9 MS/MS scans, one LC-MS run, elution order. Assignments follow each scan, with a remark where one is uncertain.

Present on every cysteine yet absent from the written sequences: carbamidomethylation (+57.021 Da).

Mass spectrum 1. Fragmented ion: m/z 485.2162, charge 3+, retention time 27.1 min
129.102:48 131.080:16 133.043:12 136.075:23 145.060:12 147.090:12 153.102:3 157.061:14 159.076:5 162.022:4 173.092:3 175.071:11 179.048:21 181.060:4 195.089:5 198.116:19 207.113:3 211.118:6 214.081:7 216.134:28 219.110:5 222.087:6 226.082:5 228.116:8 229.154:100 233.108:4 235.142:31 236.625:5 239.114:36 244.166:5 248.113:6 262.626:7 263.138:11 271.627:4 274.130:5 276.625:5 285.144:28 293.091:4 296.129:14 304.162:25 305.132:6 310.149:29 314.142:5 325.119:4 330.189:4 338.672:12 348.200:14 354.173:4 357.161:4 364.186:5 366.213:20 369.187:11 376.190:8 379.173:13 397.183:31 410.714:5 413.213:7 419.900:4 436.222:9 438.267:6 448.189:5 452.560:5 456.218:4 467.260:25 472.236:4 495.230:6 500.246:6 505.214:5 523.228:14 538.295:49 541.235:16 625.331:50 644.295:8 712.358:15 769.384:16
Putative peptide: SKS[+79.9663]QSSGSSATHPI
Probability: 0.65
Alternatives: SKSQS[+79.9663]SGSSATHPI (confidence 0.20); SKSQSS[+79.9663]GSSATHPI (confidence 0.10); S[+79.9663]KSQSSGSSATHPI (confidence 0.05)
Peaks accounted for, assuming the first: y2 at 229.154 | y6 at 625.331 | y5 at 538.295 | int(SATH) at 397.183 | int(ATH) at 310.149 | b2 at 216.134 | y4 at 467.260 | y6-H2O²⁺ at 304.162 | y3 at 366.213 | y8 at 769.384 | y7 at 712.358 | y3-H2O at 348.200 | b7-H3PO4 at 644.295 | y8-H2O²⁺ at 376.190 | b4-H3PO4 at 413.213 | b5-H3PO4 at 500.246 | p-H3PO4³⁺ at 452.560 | b4-H3PO4²⁺ at 207.113

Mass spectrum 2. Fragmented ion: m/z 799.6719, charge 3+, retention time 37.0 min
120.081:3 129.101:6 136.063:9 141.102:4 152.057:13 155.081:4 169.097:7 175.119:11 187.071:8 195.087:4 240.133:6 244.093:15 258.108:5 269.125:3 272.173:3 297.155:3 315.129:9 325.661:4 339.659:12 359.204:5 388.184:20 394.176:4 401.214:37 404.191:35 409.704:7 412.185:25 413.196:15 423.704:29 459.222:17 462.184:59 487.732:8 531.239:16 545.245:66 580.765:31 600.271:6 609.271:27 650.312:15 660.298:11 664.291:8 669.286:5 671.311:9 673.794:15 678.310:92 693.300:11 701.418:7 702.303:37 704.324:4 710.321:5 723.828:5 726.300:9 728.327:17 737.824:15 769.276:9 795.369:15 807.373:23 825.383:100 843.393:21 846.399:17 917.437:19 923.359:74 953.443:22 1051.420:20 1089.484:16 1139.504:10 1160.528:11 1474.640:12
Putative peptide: HGHAGAFPAAGDAGEGAPGGGSS[+79.9663]PER
Probability: 0.85
Alternatives: HGHAGAFPAAGDAGEGAPGGGS[+79.9663]SPER (confidence 0.15)
Error: +0.3 ppm
Peaks accounted for, assuming the first: y9-H3PO4 at 825.383 | b7 at 678.310 | y9 at 923.359 | b12²⁺ at 545.245 | y9²⁺ at 462.184 | y3 at 401.214 | b16²⁺ at 702.303 | b13²⁺ at 580.765 | b9²⁺ at 423.704 | b14²⁺ at 609.271 | y11-H3PO4 at 953.443 | b8²⁺ at 388.184 | y11 at 1051.420 | b10 at 917.437 | b10²⁺ at 459.222 | b9 at 846.399 | y8-H3PO4 at 728.327 | b12 at 1089.484 | b6 at 531.239 | b17²⁺ at 737.824 | a7 at 650.312 | b15²⁺ at 673.794 | y9-H3PO4²⁺ at 413.196 | int(AGD) at 244.093 | b7²⁺ at 339.659 | b17 at 1474.640 | b16-H2O²⁺ at 693.300 | y1 at 175.119 | b7-H2O at 660.298 | b13 at 1160.528 | y13-H3PO4 at 1139.504 | y7-H3PO4 at 671.311 | int(AAGD) at 315.129 | b11²⁺ at 487.732 | int(DA) at 187.071 | int(PA) at 169.097 | int(PAA) at 240.133 | b14-H2O²⁺ at 600.271 | int(AGE) at 258.108 | b2 at 195.087 | int(PG) at 155.081 | int(PA-CO) at 141.102 | immonium F at 120.081 | int(PAAG) at 297.155 | int(PGGG) at 269.125

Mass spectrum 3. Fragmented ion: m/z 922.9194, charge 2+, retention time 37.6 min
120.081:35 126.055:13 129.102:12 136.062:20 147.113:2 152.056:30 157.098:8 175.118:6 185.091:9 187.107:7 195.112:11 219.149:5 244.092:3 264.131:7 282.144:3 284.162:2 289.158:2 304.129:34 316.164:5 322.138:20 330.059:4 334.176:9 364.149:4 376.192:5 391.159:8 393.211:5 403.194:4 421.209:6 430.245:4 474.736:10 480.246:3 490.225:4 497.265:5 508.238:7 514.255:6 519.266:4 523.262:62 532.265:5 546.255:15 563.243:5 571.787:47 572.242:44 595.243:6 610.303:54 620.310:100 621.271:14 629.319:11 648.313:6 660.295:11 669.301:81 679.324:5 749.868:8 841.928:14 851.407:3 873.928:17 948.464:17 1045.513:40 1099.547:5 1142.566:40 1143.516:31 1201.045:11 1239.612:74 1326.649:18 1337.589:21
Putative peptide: SSFVSPPPPTAS[+79.9663]PHSNR
Probability: 0.98
Error: -0.6 ppm
Peaks accounted for: y12-H3PO4²⁺ at 620.310 | y12²⁺ at 669.301 | y12-H3PO4 at 1239.612 | y10-H3PO4²⁺ at 523.262 | y5 at 610.303 | y11-H3PO4²⁺ at 571.787 | y10²⁺ at 572.242 | y11-H3PO4 at 1142.566 | y10-H3PO4 at 1045.513 | immonium F at 120.081 | b3-H2O at 304.129 | y12 at 1337.589 | b3 at 322.138 | y13-H3PO4 at 1326.649 | y9-H3PO4 at 948.464 | p-H3PO4²⁺ at 873.928 | int(PP) at 195.112 | y12-H2O²⁺ at 660.295 | y9-H3PO4²⁺ at 474.736 | int(SP) at 185.091 | int(SFV) at 334.176 | int(SP-CO) at 157.098 | int(SPP-H2O) at 264.131 | int(VS) at 187.107 | b5 at 508.238 | b4 at 421.209 | y1 at 175.118 | y6-H3PO4 at 679.324 | a4 at 393.211 | y3 at 376.192 | y10-H2O²⁺ at 563.243 | int(SFV-H2O) at 316.164 | b5-H2O at 490.225 | b4-H2O at 403.194 | int(SPP) at 282.144 | a5 at 480.246 | y8-H3PO4 at 851.407 | y2 at 289.158 | int(VSP) at 284.162

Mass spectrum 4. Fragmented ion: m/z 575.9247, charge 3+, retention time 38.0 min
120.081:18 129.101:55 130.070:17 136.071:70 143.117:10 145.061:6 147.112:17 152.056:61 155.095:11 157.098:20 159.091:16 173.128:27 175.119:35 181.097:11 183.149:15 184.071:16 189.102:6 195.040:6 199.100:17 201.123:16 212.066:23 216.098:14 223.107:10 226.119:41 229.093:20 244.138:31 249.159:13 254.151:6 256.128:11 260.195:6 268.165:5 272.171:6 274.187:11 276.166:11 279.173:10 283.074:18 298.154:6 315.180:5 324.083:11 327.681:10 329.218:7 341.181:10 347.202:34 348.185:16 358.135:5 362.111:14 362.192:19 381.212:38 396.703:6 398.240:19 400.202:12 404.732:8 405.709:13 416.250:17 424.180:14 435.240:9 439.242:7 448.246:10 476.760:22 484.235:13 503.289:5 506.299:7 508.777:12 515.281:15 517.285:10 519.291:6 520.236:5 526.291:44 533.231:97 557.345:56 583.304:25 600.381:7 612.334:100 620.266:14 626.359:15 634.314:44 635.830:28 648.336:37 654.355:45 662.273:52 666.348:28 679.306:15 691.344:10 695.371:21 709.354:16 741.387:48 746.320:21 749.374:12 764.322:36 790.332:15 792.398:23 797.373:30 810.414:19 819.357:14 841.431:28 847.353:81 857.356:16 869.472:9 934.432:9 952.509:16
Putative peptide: RSSSDEQGLSYSS[+79.9663]LK via the M+2 peak
Probability: 0.45
Alternatives: RSSSDEQGLSY[+79.9663]SSLK via the M+2 peak (confidence 0.25); RSSSDEQGLSYS[+79.9663]SLK via the M+2 peak (confidence 0.20)
Peaks accounted for, assuming the first: b5 at 533.231 | b8 at 847.353 | y1-H2O at 129.101 | b6 at 662.273 | y6 at 764.322 | b2 at 244.138 | y6-H3PO4 at 666.348 | y4-H3PO4 at 416.250 | y1 at 147.112 | b7 at 790.332 | a8 at 819.357 | b8²⁺ at 424.180 | y8 at 934.432 | y3-H3PO4 at 329.218 | y2 at 260.195

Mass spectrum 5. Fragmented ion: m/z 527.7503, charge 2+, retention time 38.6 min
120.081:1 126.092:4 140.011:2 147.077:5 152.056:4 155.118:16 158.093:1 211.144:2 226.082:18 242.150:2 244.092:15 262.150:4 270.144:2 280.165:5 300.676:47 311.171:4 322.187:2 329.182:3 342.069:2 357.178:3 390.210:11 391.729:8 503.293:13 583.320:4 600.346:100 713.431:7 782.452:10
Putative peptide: SSS[+79.9663]LPLQSR
Probability: 0.90
Error: +0.4 ppm
Peaks accounted for: y5 at 600.346 | y5²⁺ at 300.676 | b3-H3PO4 at 244.092 | y4 at 503.293 | y3 at 390.210 | y7-H3PO4 at 782.452 | y7-H3PO4²⁺ at 391.729 | y6 at 713.431 | a2 at 147.077 | y2 at 262.150 | y5-NH3 at 583.320 | int(LQS-H2O) at 311.171 | int(LQS) at 329.182 | b4-H3PO4 at 357.178 | int(LP) at 211.144 | b3 at 342.069 | int(LQ) at 242.150 | y1-NH3 at 158.093

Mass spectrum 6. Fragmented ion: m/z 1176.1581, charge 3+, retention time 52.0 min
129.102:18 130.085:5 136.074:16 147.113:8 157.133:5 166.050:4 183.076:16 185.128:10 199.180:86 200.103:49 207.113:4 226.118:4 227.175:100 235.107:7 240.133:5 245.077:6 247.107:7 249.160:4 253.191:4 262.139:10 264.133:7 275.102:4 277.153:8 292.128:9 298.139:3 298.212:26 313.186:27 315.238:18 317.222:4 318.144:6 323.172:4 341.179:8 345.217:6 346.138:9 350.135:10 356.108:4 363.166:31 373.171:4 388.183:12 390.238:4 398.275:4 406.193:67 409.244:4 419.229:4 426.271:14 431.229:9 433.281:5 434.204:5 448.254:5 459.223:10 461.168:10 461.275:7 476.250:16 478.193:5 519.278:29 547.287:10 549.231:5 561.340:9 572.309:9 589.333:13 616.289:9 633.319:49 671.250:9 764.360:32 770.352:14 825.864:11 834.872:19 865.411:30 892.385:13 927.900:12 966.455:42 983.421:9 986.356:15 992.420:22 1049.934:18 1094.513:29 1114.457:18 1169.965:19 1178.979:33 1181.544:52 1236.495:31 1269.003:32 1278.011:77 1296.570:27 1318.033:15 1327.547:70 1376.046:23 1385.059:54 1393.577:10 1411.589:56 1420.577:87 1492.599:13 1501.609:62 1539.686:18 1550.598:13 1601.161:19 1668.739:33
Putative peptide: LLAQYADVT[+79.9663]DEEDEADEKDDSGATTMNIGSDK
Probability: 0.99
Error: +0.6 ppm
Peaks accounted for: b2 at 227.175 | y27-H3PO4²⁺ at 1420.577 | a2 at 199.180 | y24-H3PO4²⁺ at 1278.011 | y25-H3PO4²⁺ at 1327.547 | y4 at 406.193 | y14 at 1411.589 | y26-H3PO4²⁺ at 1385.059 | y12 at 1181.544 | int(AQ) at 200.103 | y6 at 633.319 | y9 at 966.455 | y16 at 1668.739 | y22²⁺ at 1178.979 | y7 at 764.360 | y23²⁺ at 1236.495 | int(AQY) at 363.166 | y8 at 865.411 | y5 at 519.278 | y11 at 1094.513 | int(LAQ) at 313.186 | y13 at 1296.570 | b3 at 298.212 | y19²⁺ at 992.420 | y22-H2O²⁺ at 1169.965 | y16²⁺ at 834.872 | y1-H2O at 129.102 | y21²⁺ at 1114.457 | y20²⁺ at 1049.934 | y15 at 1539.686 | immonium Y at 136.074 | int(LAQY) at 476.250 | b4 at 426.271 | y15²⁺ at 770.352 | b5 at 589.333 | y17²⁺ at 892.385 | y4-H2O at 388.183 | y18²⁺ at 927.900 | y16-H2O²⁺ at 825.864 | y14-H2O at 1393.577 | int(LA) at 185.128 | y2 at 262.139 | int(YAD) at 350.135 | a5 at 561.340 | y19-H2O²⁺ at 983.421 | b5-NH3 at 572.309 | y6-NH3 at 616.289 | int(QY) at 292.128 | y1 at 147.113 | int(QY-CO) at 264.133 | int(YA) at 235.107 | int(DE) at 245.077 | int(QYAD) at 478.193 | y1-NH3 at 130.085 | int(LA-CO) at 157.133 | int(AQYA) at 434.204 | int(DEK) at 373.171 | b4-NH3 at 409.244 | a4 at 398.275 | int(YA-CO) at 207.113

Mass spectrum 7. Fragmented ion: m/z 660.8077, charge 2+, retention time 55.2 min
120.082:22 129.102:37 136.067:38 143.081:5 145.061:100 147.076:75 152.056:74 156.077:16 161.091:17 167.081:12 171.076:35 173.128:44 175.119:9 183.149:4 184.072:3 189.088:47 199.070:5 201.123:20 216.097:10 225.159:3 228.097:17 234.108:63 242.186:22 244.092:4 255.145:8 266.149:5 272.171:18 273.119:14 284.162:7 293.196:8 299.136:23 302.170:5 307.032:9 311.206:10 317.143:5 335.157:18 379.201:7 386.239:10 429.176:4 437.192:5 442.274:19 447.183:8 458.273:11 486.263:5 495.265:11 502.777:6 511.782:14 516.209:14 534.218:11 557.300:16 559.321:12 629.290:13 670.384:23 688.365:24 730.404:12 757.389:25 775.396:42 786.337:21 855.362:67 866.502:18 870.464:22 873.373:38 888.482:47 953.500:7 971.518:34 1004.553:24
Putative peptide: KLS[+79.9663]FTESLTSGA
Probability: 0.85
Alternatives: KLSFT[+79.9663]ESLTSGA (confidence 0.15)
Error: -0.1 ppm
Peaks accounted for, assuming the first: y2 at 147.076 | b7-H2O at 855.362 | y3 at 234.108 | b8-H3PO4 at 888.482 | b7-H3PO4 at 775.396 | b7 at 873.373 | b6-H3PO4 at 688.365 | b2 at 242.186 | immonium F at 120.082 | b6 at 786.337 | y4 at 335.157 | b5-H3PO4 at 559.321 | b9-H3PO4²⁺ at 495.265 | b4-H3PO4 at 458.273 | b3-H3PO4 at 311.206 | y3-H2O at 216.097 | int(SLT-H2O) at 284.162 | y4-H2O at 317.143 | b7²⁺ at 437.192 | int(SLT) at 302.170 | b2-NH3 at 225.159

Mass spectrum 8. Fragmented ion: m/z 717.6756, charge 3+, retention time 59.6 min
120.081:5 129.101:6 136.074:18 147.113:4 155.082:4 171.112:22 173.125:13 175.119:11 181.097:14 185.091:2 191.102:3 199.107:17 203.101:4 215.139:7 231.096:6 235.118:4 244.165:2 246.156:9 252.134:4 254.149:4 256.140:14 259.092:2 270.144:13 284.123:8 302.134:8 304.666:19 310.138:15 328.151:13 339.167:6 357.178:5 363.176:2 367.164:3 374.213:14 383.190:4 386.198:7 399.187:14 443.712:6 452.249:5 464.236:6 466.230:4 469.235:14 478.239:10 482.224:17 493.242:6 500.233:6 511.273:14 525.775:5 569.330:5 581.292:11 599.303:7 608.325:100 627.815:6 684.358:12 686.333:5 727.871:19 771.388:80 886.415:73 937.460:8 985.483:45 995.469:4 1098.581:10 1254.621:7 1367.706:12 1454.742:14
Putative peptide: PTEATVSLS[+79.9663]SLVDYPHQAR
Probability: 0.85
Alternatives: PTEATVSLSS[+79.9663]LVDYPHQAR (confidence 0.10)
Error: +0.2 ppm
Peaks accounted for, assuming the first: y5 at 608.325 | y6 at 771.388 | y7 at 886.415 | y8 at 985.483 | a2 at 171.112 | y13-H3PO4²⁺ at 727.871 | y5²⁺ at 304.666 | immonium Y at 136.074 | b2 at 199.107 | b5-H2O at 482.224 | b3-H2O at 310.138 | b4 at 399.187 | y13-H3PO4 at 1454.742 | y3 at 374.213 | y4²⁺ at 256.140 | y4 at 511.273 | b2-H2O at 181.097 | b3 at 328.151 | y12-H3PO4²⁺ at 684.358 | y12-H3PO4 at 1367.706 | b6-H2O at 581.292 | y1 at 175.119 | y2 at 246.156 | int(TEA) at 302.134 | int(TEA-H2O) at 284.123 | y11-H3PO4 at 1254.621 | y6²⁺ at 386.198 | b6 at 599.303 | y8²⁺ at 493.242 | y11-H3PO4²⁺ at 627.815 | int(TE) at 231.096 | b5 at 500.233 | y7²⁺ at 443.712 | b7 at 686.333 | int(TE-CO) at 203.101 | int(PH) at 235.118 | int(PHQ) at 363.176

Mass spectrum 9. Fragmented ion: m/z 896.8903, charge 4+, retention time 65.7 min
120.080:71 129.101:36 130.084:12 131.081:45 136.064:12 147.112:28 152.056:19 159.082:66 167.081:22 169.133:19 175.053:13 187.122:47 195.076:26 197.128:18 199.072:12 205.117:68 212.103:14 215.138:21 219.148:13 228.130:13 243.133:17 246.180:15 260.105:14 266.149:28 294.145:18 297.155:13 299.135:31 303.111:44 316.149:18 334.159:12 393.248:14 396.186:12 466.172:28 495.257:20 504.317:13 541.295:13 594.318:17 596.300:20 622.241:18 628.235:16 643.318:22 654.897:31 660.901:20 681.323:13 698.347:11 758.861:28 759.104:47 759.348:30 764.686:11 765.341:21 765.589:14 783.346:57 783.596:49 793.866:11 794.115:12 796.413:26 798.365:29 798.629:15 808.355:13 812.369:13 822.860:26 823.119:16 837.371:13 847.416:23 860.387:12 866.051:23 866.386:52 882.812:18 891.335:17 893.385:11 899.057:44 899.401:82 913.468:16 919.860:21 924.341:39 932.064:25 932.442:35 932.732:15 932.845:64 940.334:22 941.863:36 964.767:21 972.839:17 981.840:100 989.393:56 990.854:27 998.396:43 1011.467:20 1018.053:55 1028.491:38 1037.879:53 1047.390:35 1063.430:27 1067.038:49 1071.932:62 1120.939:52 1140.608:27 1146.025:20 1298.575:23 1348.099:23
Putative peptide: DQGSRHDSEQDNS[+79.9663]DNNTIFVQGLGENVTIESV
Probability: 0.25
Alternatives: DQGS[+79.9663]RHDSEQDNSDNNTIFVQGLGENVTIESV (confidence 0.20); DQGSRHDS[+79.9663]EQDNSDNNTIFVQGLGENVTIESV (confidence 0.15)
Peaks accounted for, assuming the first: b17-H2O²⁺ at 981.840 | immonium F at 120.080 | y2 at 205.117 | b19-H3PO4²⁺ at 1071.932 | b19²⁺ at 1120.939 | b18-H3PO4²⁺ at 998.396 | b17-H3PO4²⁺ at 941.863 | b18²⁺ at 1047.390 | b17²⁺ at 990.854 | b16²⁺ at 940.334 | b17³⁺ at 660.901 | y3-H2O at 316.149 | b16-H3PO4²⁺ at 891.335 | y3 at 334.159

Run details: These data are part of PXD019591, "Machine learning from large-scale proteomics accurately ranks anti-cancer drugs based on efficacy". Sampled organism(s): Homo sapiens. The sample: material: cancer cell line. Protease: trypsin. Measurements were performed with Q Exactive Plus as the instrument.